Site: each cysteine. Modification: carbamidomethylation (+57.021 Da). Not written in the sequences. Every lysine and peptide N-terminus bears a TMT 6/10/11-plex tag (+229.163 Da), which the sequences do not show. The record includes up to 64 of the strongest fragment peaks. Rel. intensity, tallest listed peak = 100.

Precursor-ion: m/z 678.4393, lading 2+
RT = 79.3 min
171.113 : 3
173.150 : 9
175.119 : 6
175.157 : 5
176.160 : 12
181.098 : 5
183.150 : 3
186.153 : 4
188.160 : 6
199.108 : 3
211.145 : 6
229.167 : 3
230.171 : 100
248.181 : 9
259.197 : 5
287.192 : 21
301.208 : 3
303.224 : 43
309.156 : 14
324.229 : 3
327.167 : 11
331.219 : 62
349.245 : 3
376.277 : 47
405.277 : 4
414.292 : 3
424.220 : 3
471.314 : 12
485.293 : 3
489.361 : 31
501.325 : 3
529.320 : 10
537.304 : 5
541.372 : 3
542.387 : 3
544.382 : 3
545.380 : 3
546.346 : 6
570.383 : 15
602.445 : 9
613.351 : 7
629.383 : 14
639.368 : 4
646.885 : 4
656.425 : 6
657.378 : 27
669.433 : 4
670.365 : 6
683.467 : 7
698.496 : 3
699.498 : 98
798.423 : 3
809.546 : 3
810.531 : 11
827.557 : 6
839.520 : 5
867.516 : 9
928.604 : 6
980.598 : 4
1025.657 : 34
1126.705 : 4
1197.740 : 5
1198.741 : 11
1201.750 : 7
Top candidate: TPTQPLLK
Confidence: high
Also possible: none found
Elemental formula: C57[13C]8H112N12[15N]2O16
Calculated mass: 1354.8590 Da
Explained intensity: 74%
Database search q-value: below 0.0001
Source protein: Solute carrier family 12 member 2 (Slc12a2, P55012)
Protein positions: 977-984
Organism: Mus musculus
Residues whose order the peaks leave open: none
Peaks accounted for:
internal PT-CO	171.113
internal PT-H2O	181.098
internal PL-CO	183.150
internal PT	199.108
internal PL	211.145
cleaved tag	230.171
a1	303.224
internal PTQ-H2O	309.156
internal PLL	324.229
internal PTQ	327.167
b1	331.219
y1	376.277
internal PTQP	424.220
y2	489.361
a3	501.325
b3	529.320
internal PTQPL	537.304
y3	602.445
a4	629.383
b4-H2O	639.368
b4	657.378
parent-H2O^2	669.433
y4	699.498
y5-NH3	810.531
y5	827.557
a6	839.520
b6	867.516
y6	928.604
b7	980.598
y7	1025.657

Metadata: The sample comes from Mus musculus. Proteolytic enzyme: trypsin. Instrument = Orbitrap Fusion Lumos.